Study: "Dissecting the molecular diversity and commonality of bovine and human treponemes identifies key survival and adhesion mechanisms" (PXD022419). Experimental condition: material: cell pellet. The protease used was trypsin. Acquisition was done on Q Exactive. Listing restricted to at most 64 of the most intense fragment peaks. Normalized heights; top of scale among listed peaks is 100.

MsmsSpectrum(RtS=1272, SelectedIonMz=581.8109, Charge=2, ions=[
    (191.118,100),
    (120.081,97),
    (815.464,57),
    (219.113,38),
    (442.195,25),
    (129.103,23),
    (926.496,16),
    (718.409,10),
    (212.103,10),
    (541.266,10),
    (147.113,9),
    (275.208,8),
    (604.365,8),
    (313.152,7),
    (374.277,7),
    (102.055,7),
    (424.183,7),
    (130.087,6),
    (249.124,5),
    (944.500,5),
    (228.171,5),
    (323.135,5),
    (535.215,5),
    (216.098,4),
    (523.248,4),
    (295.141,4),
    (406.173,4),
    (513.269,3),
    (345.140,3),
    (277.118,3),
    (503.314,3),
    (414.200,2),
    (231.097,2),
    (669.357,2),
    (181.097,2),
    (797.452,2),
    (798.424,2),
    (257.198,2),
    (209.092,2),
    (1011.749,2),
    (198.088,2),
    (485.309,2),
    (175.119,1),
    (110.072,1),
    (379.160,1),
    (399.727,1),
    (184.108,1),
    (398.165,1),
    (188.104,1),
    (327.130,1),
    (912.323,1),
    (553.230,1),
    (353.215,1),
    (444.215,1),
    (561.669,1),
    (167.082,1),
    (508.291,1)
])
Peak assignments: 147.113 [y1+ +K]; 275.208 [y2+ +K]; 374.277 [y3+ +V]; 503.314 [y4+ +E]; 604.365 [y5+ +T]; 718.409 [y6+ +N]; 815.464 [y7+ +P]; 944.500 [y8+ +E]; 219.113 [b2+ +AF]; 129.103 [y1-H2O+]; 130.087 [y1-NH3+]; 257.198 [y2-H2O+]; 485.309 [y4-H2O+]; 797.452 [y7-H2O+]; 926.496 [y8-H2O+]; 191.118 [a2+]; 184.108 [int. PN-CO]; 188.104 [int. NT-CO]; 198.088 [int. NT-H2O]; 212.103 [int. PN]; 216.098 [int. NT]; 228.171 [int. VK]; 231.097 [int. TE]; 249.124 [int. FE-CO]; 277.118 [int. FE]; 295.141 [int. PNT-H2O]; 313.152 [int. PNT]; 327.130 [int. NTE-H2O]; 345.140 [int. NTE]; 442.195 [int. EPNT]; 541.266 [int. PNTEV]; 669.357 [int. PNTEVK]; 102.055 [immonium E]; 120.081 [immonium F]
ID: AFEPNTEVKK
Assignment confidence: 0.99
Next best: none found
Mass error: +3.7 ppm; Bond coverage: 8 of 9; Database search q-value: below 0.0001; Protein: Leucine-rich repeat domain-containing protein (HMPREF9195_01438, A0AA87NLN1); Measured neutral mass: 1161.607 Da; Order not fixed by the main ion series: A1-F2